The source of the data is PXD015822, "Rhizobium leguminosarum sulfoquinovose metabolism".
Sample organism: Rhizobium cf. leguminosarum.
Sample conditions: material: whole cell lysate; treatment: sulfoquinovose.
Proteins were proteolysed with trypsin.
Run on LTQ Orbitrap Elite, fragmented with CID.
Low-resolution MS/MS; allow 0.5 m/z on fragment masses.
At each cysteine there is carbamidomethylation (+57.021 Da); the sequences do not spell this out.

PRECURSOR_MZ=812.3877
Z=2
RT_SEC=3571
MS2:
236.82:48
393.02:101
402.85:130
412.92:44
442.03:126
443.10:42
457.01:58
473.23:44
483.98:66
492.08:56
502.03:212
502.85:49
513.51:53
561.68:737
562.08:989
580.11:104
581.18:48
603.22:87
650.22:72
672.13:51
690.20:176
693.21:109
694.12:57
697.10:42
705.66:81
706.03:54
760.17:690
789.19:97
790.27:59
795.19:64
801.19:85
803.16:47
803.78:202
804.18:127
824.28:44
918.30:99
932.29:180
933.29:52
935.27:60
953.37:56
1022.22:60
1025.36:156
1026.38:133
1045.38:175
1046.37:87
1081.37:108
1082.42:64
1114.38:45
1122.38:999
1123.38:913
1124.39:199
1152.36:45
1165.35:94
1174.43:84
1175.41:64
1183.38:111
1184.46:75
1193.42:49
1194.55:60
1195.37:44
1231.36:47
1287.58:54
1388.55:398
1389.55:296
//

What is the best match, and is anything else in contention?
VDTDAPPYDSAVFAR
Match probability: 0.99

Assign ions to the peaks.
y3 at 393.02, y4 at 492.08, y6 at 650.22, y9 at 1025.36, y10 at 1122.38, y10²⁺ at 562.08, y11 at 1193.42, y13²⁺ at 705.66, b5 at 502.03, b12 at 1231.36, b4-H2O at 412.92, b5-H2O at 483.98, b11-H2O at 1114.38, a4 at 402.85, parent-H2O²⁺ at 803.16, parent-NH3²⁺ at 804.18, b5 M+1 at 502.85